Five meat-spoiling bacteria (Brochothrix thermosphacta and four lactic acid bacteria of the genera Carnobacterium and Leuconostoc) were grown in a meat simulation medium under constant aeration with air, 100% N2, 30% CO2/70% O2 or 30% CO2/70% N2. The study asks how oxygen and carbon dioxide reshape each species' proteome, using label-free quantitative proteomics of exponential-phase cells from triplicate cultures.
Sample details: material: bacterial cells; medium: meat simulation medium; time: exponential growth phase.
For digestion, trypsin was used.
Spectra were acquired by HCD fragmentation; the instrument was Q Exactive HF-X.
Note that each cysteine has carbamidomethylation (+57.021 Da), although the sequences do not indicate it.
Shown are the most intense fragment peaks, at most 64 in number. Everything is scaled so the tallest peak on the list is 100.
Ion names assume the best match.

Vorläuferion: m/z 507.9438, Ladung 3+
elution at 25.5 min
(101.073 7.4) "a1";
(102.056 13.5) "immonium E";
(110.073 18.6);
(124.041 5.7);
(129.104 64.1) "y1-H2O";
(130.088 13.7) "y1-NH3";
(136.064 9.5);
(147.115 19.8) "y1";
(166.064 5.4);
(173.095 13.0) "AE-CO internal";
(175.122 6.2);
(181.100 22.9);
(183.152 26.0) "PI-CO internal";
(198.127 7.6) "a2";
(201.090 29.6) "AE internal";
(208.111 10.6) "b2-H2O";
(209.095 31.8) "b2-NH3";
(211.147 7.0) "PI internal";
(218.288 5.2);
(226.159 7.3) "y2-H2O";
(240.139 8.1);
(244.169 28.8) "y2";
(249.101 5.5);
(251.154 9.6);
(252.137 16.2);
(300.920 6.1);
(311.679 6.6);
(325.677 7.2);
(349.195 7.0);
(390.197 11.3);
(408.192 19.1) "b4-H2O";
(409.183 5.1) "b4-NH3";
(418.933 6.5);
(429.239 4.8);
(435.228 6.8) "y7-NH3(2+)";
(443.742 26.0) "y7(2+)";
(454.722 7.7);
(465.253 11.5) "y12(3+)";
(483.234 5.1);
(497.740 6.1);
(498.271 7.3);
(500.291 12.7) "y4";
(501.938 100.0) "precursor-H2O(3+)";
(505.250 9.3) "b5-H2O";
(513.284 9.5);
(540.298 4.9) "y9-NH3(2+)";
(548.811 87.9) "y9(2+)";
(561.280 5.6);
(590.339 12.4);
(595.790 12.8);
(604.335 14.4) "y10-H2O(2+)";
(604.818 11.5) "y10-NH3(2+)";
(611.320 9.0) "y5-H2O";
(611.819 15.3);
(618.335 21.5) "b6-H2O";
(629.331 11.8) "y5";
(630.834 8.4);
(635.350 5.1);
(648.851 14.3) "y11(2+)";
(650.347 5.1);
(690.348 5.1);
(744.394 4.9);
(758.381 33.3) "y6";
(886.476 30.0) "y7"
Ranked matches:
1) QPAEPIKEEQQPK (very high, 99%)
Molecular formula: C66H108N18O23
Intensity explained: 72%
Taxon: Carnobacterium divergens
Precursor neutral mass: 1520.810 Da
Order taken from the database: A3-E4, P5-I6